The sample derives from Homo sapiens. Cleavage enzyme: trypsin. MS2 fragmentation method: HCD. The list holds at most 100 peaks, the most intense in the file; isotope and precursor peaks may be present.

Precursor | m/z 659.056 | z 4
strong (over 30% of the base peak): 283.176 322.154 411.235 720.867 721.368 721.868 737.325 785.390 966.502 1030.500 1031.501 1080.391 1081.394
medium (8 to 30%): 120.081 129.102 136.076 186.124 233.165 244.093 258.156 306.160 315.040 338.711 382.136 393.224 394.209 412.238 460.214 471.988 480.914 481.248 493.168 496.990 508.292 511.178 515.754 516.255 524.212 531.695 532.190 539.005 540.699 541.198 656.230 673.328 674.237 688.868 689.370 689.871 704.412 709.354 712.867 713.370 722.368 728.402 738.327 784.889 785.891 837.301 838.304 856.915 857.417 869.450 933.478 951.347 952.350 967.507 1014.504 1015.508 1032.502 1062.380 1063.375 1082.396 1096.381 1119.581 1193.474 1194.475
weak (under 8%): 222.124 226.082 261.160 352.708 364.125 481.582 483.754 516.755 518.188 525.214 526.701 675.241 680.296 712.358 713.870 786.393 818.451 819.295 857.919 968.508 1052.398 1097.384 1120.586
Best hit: EDHEYYNEIPGKQPPVGGVSDM[Oxidation]R
ID confidence: almost certain
Formula: C113H169N31O40S; Calculated monoisotopic mass: 2632.1864 Da; Organism: Homo sapiens; Observed mass: 2632.195 Da; Order taken from the database: E1-H3, P10-Q13, P14-V16, G17-V19, S20-D21, M22-R23
Fragment matches: 136.076 is imm. Y, 186.124 is int. GK, 226.082 is int. NE-H2O, 244.093 is int. NE, 258.156 is y2-CH4SO, 283.176 is int. PGK, 322.154 is y2, 364.125 is b3-H2O, 382.136 is b3, 411.235 is int. PGKQ, 412.238 is int. PGKQ isotope, 460.214 is y4-CH4SO, 480.914 is y14^3, 481.248 is y14^3 isotope, 481.582 is y14^3 2nd isotope, 483.754 is y10-CH4SO^2, 493.168 is b4-H2O, 511.178 is b4, 515.754 is y10^2, 516.255 is y10^2 isotope, 516.755 is y10^2 2nd isotope, 524.212 is y4, 525.214 is y4 isotope, 531.695 is b8-H2O^2, 532.190 is b8-NH3^2, 540.699 is b8^2, 541.198 is b8^2 isotope, 656.230 is b5-H2O, 673.328 is y7-CH4SO, 674.237 is b5, 675.241 is b5 isotope, 688.868 is y14-CH4SO^2, 689.370 is y14-CH4SO^2 isotope, 689.871 is y14-CH4SO^2 2nd isotope, 712.358 is y14-NH3^2, 720.867 is y14^2, 721.368 is y14^2 isotope, 721.868 is y14^2 2nd isotope, 722.368 is y14^2 3rd isotope, 737.325 is y7, 738.327 is y7 isotope, 819.295 is b6-H2O, 837.301 is b6, 838.304 is b6 isotope, 869.450 is y9-CH4SO, 951.347 is b7, 952.350 is b7 isotope, 966.502 is y10-CH4SO, 967.507 is y10-CH4SO isotope, 968.508 is y10-CH4SO 2nd isotope, 1030.500 is y10, 1031.501 is y10 isotope, 1032.502 is y10 2nd isotope, 1052.398 is a8, 1062.380 is b8-H2O, 1063.375 is b8-H2O isotope, 1080.391 is b8, 1081.394 is b8 isotope, 1082.396 is b8 2nd isotope, 1193.474 is b9, 1194.475 is b9 isotope